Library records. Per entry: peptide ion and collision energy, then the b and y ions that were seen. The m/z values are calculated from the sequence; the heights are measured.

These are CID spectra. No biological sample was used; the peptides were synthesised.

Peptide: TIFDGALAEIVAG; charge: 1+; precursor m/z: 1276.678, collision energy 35
718.377	2	b7
789.414	5	b8
800.451	1	y9
918.457	19	b9
1031.541	34	b10
1062.547	1	y11
1130.609	60	b11
1201.646	100	b12

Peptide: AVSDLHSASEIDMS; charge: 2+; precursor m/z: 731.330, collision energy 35
237.090	5	y2
352.117	7	y3
373.172	1	b4
465.201	6	y4
486.256	2	b5
499.233	5	b10++
545.248	1	y10++
555.775	10	b11++
594.244	7	y5
602.761	2	y11++
613.288	100	b12++
623.315	4	b6
646.277	9	y12++
678.809	86	b13++
681.276	5	y6
695.811	3	y13++
710.347	3	b7
781.384	10	b8
839.345	1	y8
868.416	6	b9
976.404	2	y9
997.458	24	b10
1089.488	2	y10
1110.543	48	b11
1225.570	33	b12
1291.547	3	y12

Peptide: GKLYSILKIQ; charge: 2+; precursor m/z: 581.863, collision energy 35
186.124	18	b2
260.160	18	y2
299.208	22	b3
351.231	11	y6++
388.255	38	y3
432.763	7	y7++
452.287	11	b8++
462.271	38	b4
489.305	11	y8++
501.340	64	y4
508.829	33	b9++
549.303	22	b5
553.353	100	y9++
614.424	16	y5
662.387	27	b6
701.456	93	y6
775.471	36	b7
864.519	73	y7
903.566	22	b8
977.603	64	y8
1016.650	49	b9

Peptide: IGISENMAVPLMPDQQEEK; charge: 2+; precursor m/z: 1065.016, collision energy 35
614.314	2	b6
661.315	2	y5
692.842	1	y12++
745.355	3	b7
776.342	1	y6
815.384	1	y14++
816.392	4	b8
873.395	19	y7
915.460	28	b9
1004.435	8	y8
1008.474	2	y18++
1012.513	1	b10
1117.519	1	y9
1125.597	3	b11
1214.572	100	y10
1256.638	12	b12
1313.641	7	y11
1384.678	4	y12
1515.718	1	y13
1629.761	1	y14

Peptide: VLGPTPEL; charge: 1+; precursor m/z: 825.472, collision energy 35
358.197	62	y3
459.245	4	y4
468.282	28	b5
556.298	23	y5
565.334	1	b6
613.319	100	y6
694.377	35	b7
726.403	11	y7

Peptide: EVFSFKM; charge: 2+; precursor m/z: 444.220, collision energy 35
150.058	13	y1
229.118	9	b2
278.153	100	y2
330.165	32	y5++
369.695	2	b6++
376.187	2	b3
379.699	3	y6++
425.222	39	y3
512.254	47	y4
610.287	2	b5
659.322	34	y5
738.382	7	b6